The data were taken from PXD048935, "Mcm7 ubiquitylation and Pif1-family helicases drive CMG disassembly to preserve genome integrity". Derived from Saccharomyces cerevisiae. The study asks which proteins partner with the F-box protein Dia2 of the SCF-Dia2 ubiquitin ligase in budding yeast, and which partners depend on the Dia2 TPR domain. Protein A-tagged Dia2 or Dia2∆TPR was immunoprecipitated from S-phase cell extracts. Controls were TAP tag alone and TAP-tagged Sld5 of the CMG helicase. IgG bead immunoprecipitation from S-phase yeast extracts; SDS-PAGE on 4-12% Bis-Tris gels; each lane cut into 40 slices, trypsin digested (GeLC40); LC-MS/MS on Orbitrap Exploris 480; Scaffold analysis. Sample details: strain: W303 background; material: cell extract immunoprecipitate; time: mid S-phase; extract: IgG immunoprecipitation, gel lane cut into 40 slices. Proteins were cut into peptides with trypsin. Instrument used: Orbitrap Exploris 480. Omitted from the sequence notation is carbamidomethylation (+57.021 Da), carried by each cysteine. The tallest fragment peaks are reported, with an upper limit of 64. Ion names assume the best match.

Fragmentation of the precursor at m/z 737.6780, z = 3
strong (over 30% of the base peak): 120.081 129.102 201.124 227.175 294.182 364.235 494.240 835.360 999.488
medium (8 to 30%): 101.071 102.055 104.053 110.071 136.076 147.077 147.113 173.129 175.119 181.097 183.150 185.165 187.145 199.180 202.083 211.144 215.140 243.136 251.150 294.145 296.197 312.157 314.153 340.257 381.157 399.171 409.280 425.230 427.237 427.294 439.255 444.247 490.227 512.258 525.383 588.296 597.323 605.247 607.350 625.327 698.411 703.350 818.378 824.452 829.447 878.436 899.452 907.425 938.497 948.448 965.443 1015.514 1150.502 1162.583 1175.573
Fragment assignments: 175.12 = y1 | 181.10 = y3(2+) | 490.23 = y4 | 948.45 = y8 | 202.08 = b2 | 835.36 = b8 | 1150.50 = b11 | 102.06 = imm(E) | 104.05 = imm(M) | 120.08 = imm(F)
Candidate: NSASFNVDSVEILVMDEADR, 90%
Mods: none; Elemental formula: C92H147N25O36S; Monoisotopic mass: 2210.0161 Da; Precursor error: -1.8 ppm; Explained intensity: 22%; Species: Saccharomyces cerevisiae; Precursor neutral mass: 2210.012 Da
Probable co-eluting peptide: KLDEIVMEGFLNNLTFTTK [z=3] - 147.11 = y1 | 597.32 = y5 | 698.41 = b6 | 824.45 = y7 | 829.45 = b7 | 938.50 = y8 | 1015.51 = b9 | 1162.58 = b10